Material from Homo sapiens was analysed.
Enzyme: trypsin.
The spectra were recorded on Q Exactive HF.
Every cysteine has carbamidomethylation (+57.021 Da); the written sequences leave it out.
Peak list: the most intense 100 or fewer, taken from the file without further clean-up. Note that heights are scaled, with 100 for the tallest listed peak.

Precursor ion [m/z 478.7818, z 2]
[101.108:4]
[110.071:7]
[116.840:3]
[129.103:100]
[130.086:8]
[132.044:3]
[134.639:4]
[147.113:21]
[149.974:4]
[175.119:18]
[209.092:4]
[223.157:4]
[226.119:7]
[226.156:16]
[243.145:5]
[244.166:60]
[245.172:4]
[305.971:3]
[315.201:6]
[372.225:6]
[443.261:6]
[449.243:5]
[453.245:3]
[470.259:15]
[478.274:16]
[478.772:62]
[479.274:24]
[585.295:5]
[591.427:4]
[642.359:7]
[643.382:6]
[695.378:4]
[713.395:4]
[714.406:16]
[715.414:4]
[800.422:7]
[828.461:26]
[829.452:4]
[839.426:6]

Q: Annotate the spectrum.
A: 147.11 y1, 244.17 y2, 828.46 y7, 226.16 b2, 713.40 b6, 129.10 y1-H2O, 130.09 y1-NH3, 101.11 a1, 245.17 y2 M+1

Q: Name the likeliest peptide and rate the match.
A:
- KPRTTEPK (85%)
- RLGSVEAPK (5%)
More than one sequence is compatible with the scan.